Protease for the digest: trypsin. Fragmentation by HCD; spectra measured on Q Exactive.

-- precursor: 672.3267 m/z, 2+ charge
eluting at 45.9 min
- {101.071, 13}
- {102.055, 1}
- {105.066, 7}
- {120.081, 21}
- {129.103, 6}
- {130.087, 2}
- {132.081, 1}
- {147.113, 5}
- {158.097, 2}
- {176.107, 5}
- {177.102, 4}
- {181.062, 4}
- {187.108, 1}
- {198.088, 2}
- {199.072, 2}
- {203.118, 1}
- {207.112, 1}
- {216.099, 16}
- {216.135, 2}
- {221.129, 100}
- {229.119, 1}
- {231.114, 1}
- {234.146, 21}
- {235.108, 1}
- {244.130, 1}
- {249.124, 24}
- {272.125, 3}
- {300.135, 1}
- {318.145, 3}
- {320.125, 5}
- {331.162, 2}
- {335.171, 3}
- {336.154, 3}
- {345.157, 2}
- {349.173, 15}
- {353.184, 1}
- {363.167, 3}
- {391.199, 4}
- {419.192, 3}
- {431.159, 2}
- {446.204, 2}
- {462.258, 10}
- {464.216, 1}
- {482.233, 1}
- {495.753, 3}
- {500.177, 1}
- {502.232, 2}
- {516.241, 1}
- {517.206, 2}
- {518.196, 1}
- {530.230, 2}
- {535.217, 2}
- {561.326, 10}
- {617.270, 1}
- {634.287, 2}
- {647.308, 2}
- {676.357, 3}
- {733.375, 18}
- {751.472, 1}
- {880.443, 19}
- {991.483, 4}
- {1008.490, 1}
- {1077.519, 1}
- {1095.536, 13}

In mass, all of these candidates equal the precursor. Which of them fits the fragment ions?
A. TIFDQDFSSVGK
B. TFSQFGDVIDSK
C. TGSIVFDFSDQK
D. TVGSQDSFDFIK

TFSQFGDVIDSK, option B.

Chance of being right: 99%
Identified fragments: 101.071 = imm Q, 120.081 = imm F, 129.103 = y1-H2O, 130.087 = y1-NH3, 147.113 = y1, 198.088 = int SQ-H2O, 207.112 = int FS-CO, 216.099 = int SQ, 216.135 = y2-H2O, 221.129 = a2, 229.119 = int ID, 231.114 = b2-H2O, 234.146 = y2, 235.108 = int FS, 249.124 = b2, 272.125 = int GDV, 318.145 = b3-H2O, 320.125 = int FGD, 331.162 = y3-H2O, 336.154 = b3, 345.157 = int FSQ-H2O, 349.173 = y3, 363.167 = int FSQ, 419.192 = int FGDV, 446.204 = b4-H2O, 462.258 = y4, 464.216 = b4, 495.753 = y9-H2O++, 561.326 = y5, 676.357 = y6, 733.375 = y7, 880.443 = y8, 991.483 = y9-NH3, 1077.519 = y10-H2O, 1095.536 = y10